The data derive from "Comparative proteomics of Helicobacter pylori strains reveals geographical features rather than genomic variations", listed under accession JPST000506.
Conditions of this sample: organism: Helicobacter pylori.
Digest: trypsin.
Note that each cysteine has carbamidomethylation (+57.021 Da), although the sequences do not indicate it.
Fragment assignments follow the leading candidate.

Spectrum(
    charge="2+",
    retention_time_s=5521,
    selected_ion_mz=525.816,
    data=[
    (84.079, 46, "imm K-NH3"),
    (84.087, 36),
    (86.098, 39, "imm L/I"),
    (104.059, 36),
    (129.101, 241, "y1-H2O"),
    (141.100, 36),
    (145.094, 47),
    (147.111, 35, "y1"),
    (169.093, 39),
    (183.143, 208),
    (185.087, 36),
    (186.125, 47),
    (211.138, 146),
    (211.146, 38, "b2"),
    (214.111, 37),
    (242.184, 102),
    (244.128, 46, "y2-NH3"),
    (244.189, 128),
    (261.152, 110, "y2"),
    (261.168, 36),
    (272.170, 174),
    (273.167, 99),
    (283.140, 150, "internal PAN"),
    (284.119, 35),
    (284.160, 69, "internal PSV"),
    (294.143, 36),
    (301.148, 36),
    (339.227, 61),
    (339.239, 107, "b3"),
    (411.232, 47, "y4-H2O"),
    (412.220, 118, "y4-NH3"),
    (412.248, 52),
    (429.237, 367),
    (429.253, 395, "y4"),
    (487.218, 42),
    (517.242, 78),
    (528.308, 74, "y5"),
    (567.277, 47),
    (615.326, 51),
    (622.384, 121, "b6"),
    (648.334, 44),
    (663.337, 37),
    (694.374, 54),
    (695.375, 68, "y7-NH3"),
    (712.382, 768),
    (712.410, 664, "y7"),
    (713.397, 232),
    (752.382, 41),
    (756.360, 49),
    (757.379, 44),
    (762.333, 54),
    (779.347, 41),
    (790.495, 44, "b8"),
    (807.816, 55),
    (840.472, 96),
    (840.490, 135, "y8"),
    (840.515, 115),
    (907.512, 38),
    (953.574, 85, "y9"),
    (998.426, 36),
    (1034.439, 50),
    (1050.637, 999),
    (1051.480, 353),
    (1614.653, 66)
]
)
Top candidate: PLKPSVPANK (confidence 99%)
Chemical formula: C48H83N13O13; Monoisotopic mass: 1049.6233 Da; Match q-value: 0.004; Observed mass: 1049.617 Da; Residues the ladder does not order: P4-S5, P7-A8